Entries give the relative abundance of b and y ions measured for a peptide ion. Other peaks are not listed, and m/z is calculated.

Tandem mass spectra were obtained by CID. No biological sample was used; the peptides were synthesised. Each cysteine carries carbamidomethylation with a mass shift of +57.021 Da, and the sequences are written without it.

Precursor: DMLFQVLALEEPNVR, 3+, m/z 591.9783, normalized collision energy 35
175.1190 57 y1
243.1452 257 y4++
247.0747 86 b2
274.1874 14 y2
307.6665 29 y5++
360.1588 71 b3
372.1878 71 y6++
388.2303 57 y3
428.7298 185 y7++
464.2484 271 y8++
485.2831 628 y4
507.2272 999 b4
520.7904 285 y9++
570.3246 856 y10++
614.3256 342 y5
634.3539 29 y11++
635.2858 100 b5
707.8881 257 y12++
734.3542 271 b6
743.3682 428 y6
764.4301 814 y13++
829.9504 57 y14++
847.4382 143 b7
856.4523 143 y7
918.4753 300 b8
927.4894 71 y8
1031.5594 114 b9
1160.6021 43 b10
1289.6447 29 b11

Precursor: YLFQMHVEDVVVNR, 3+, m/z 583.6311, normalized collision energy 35
277.1547 90 b2
388.2303 60 y3
487.2987 60 y4
524.7497 10 b8++
533.7856 20 y9++
552.2817 10 b4
599.3058 20 y10++
631.7974 50 b10++
663.3351 50 y11++
681.3315 30 b11++
701.3940 20 y6
736.8694 999 y12++
793.4114 60 y13++
830.4366 10 y7

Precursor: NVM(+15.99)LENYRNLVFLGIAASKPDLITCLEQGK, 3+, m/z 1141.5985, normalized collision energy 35
361.1540 15 b3
461.2354 30 y4
474.7446 30 y8++
518.7477 30 b8++
574.3195 61 y5
575.7691 30 b9++
603.2807 30 b5
632.3112 76 b10++
637.3265 15 y11++
681.8453 76 b11++
701.3740 61 y12++
717.3236 30 b6
734.3502 91 y6
744.8900 76 y13++
755.3796 121 b12++
780.4085 76 y14++
811.9216 76 b13++
815.9271 76 y15++
835.3978 166 y7
840.4323 197 b14++
872.4691 106 y16++
880.3869 61 b7
896.9744 76 b15++
900.9799 76 y17++
932.4929 106 b16++
948.4819 91 y8
957.5219 91 y18++
968.0115 76 b17++
1011.5275 136 b18++
1031.0560 182 y19++
1036.4880 91 b8
1061.5659 151 y9
1075.5750 76 b19++
1080.5903 61 y20++
1124.1013 484 b20++
1150.5310 91 b9
1176.5929 61 y10
1181.6149 121 b21++
1194.1538 30 y22++
1238.1569 45 b22++
1263.6150 106 b10
1273.6456 999 y11
1294.6989 76 b23++
1345.2228 45 b24++
1353.7360 61 y24++
1362.6835 272 b11
1401.7406 182 y12
1410.7574 76 y25++
1425.2380 91 b25++
1475.2788 45 y26++
1481.7800 61 b26++
1488.7727 166 y13
1509.7518 106 b12
1531.8208 30 y27++
1559.8098 151 y14
1610.3307 15 b28++
1622.8359 136 b13
1630.8469 91 y15
1638.8414 15 b29++
1654.8727 15 y29++
1679.8574 45 b14
1743.9309 15 y16
1792.9414 61 b15
1800.9524 61 y17
1863.9785 61 b16
1935.0156 30 b17

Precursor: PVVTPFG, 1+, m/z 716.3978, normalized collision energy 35
223.1077 50 y2
296.1969 210 b3
320.1605 579 y3
397.2445 999 b4
421.2082 400 y4
494.2973 60 b5
520.2766 60 y5
619.3450 50 y6
641.3657 170 b6